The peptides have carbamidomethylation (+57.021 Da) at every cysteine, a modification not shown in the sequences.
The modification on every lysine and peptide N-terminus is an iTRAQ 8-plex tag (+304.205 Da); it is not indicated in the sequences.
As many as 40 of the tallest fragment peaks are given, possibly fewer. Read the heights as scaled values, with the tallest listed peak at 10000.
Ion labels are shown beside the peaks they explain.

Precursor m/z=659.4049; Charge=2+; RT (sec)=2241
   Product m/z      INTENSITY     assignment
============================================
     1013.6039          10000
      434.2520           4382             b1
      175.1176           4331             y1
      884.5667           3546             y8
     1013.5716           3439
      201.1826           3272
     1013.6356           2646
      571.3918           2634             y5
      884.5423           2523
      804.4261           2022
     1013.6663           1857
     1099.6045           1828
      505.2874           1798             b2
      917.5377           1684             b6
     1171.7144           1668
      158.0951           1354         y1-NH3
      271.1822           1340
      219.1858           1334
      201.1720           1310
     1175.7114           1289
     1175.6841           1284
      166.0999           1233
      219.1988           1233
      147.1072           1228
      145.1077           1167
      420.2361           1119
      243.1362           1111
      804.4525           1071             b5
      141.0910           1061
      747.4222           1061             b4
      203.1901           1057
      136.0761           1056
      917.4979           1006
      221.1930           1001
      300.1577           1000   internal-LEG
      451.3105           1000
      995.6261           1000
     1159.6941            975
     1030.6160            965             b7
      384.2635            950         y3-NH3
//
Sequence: EALEGILIR
Certainty: 0.99
Calculated monoisotopic mass: 1316.7971 Da | Precursor mass error: -1.4 ppm | Explained intensity: 33% | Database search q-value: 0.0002 | Taxon: Felis catus | Order not shown by the fragments: L3-E4

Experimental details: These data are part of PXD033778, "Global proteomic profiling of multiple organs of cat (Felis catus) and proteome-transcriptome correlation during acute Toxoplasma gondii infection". The specimen is from Felis catus. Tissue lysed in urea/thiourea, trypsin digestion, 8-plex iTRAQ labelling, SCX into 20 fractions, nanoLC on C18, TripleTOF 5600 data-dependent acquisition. The digest was prepared with trypsin. Mass spectrometer: TripleTOF 5600.